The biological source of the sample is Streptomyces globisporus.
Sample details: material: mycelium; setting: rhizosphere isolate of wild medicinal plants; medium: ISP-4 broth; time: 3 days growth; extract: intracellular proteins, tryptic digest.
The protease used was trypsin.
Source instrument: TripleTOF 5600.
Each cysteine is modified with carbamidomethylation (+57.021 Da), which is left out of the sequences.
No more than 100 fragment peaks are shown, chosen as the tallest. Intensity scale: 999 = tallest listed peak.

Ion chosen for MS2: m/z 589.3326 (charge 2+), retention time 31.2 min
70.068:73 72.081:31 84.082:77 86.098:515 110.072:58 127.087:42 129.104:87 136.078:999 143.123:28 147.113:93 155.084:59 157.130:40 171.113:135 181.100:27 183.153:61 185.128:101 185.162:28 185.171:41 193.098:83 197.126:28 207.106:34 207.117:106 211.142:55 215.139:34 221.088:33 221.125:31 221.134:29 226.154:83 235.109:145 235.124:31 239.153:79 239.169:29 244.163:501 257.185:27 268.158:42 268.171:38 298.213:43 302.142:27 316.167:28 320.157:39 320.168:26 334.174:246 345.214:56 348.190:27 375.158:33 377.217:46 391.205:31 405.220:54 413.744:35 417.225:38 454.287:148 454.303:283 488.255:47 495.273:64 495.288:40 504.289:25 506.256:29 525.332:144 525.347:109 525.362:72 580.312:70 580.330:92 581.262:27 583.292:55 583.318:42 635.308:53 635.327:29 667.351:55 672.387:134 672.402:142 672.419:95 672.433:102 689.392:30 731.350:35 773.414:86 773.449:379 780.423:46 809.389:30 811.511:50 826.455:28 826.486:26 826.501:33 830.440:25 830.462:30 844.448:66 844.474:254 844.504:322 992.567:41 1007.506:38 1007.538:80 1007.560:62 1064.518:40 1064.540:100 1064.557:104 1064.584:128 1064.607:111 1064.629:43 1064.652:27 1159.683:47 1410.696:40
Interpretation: LGYATFAPLPK
P(correct): 99%
Modified residues: none; Error: -3.1 ppm; Backbone bonds with an ion: 9 of 10; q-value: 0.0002; Order not shown by the fragments: P8-L9
What each peak is: [(136.08, "imm. Y"), (86.10, "imm. L/I"), (244.16, "y2"), (773.45, "y7"), (844.50, "y8"), (454.30, "y4"), (334.17, "b3"), (235.11, "int YA"), (672.40, "y6"), (171.11, "b2"), (1064.58, "y10"), (525.35, "y5"), (147.11, "y1"), (580.33, "parent-H2O(2+)"), (129.10, "y1-H2O"), (226.15, "y2-H2O"), (84.08, "imm. K-NH3"), (70.07, "imm. P"), (495.27, "y9-H2O(2+)"), (1007.56, "y9"), (405.22, "b4"), (488.26, "b5-H2O"), (377.22, "a4"), (413.74, "y8-H2O(2+)"), (506.26, "b5"), (635.33, "b6-H2O"), (316.17, "b3-H2O"), (826.49, "y8-H2O"), (504.29, "y9(2+)")]